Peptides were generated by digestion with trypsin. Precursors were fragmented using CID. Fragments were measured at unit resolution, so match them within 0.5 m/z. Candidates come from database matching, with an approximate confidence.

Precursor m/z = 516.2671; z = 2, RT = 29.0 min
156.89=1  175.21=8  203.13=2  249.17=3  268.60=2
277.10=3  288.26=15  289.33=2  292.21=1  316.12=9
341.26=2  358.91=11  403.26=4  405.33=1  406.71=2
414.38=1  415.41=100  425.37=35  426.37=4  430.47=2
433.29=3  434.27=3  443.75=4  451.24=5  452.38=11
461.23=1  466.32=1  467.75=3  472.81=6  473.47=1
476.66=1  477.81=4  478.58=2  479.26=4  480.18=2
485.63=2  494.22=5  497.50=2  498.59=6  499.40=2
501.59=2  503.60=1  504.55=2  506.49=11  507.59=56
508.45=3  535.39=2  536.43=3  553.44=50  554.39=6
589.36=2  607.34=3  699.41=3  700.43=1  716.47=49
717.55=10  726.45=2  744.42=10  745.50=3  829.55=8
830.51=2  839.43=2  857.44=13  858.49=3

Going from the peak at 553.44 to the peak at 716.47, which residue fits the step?
That is a gap of 163.03, so it matches tyrosine (Y) (residue mass 163.06).

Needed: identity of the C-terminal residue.
R, that is, arginine.

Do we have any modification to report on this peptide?
No, nothing to report.

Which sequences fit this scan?
SDLYQHLR, firm

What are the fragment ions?
y6++ 415.41
p-H2O++ 507.59
y4+ 553.44
y5+ 716.47
y3+ 425.37
y2+ or a3+ 288.26
b7+ 857.44
y5++ 358.91
b6+ 744.42
y5+ M+1 717.55
b3+ 316.12
y6+ 829.55
y7++ 472.81
y4+ M+1 554.39
b4+ 479.26
y3+ M+1 426.37
b7+ M+1 858.49
y4-NH3+ 536.43
b5+ 607.34
y5-NH3+ 699.41
b6+ M+1 745.50
y6+ M+1 830.51
y4-H2O+ 535.39
b4+ M+1 480.18
y5-NH3+ M+1 700.43